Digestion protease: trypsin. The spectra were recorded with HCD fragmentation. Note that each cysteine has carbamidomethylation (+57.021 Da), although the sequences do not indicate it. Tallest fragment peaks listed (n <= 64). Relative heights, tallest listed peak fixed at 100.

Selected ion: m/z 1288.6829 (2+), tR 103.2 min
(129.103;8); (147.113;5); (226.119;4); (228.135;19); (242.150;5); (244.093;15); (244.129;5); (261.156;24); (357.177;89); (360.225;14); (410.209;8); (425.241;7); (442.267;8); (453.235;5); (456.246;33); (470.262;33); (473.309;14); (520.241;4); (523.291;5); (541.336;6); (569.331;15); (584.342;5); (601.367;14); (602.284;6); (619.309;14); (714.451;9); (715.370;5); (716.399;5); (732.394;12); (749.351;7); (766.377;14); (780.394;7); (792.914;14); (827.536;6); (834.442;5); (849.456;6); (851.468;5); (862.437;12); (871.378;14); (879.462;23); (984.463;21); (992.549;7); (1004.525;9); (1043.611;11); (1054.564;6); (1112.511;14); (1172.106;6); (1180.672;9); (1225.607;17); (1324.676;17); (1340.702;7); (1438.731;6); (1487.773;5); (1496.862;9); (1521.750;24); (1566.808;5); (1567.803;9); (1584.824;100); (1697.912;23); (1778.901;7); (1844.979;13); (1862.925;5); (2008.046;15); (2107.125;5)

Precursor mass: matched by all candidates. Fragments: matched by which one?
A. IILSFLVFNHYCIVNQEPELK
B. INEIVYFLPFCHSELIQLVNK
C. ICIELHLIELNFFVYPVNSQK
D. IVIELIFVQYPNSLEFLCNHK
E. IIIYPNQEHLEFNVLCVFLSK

INEIVYFLPFCHSELIQLVNK, listed as B.

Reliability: 99%
Assignments:
- y13, 1584.824
- b3, 357.177
- b4, 470.262
- NEIV internal, 456.246
- y2, 261.156
- b7, 879.462
- y14, 1697.912
- b2, 228.135
- b5, 569.331
- NE internal, 244.093
- y16, 2008.046
- y5, 601.367
- y4, 473.309
- y13++, 792.914
- y3, 360.225
- y15, 1844.979
- b6, 732.394
- b7-NH3, 862.437
- y9, 1043.611
- y10, 1180.672
- y6, 714.451
- y13-NH3, 1567.803
- y16++, 1004.525
- y1-H2O, 129.103
- a4, 442.267
- VYF internal, 410.209
- b8, 992.549
- y11, 1340.702
- y7, 827.536
- a5, 541.336
- y14++, 849.456
- IVYF internal, 523.291
- y5-NH3, 584.342
- b6-NH3, 715.370
- y1, 147.113
- a7, 851.468
- y17, 2107.125
- b15, 1862.925
- b4-NH3, 453.235
- IQ internal, 242.150
- y2-NH3, 244.129
- y12, 1487.773
- y13-H2O, 1566.808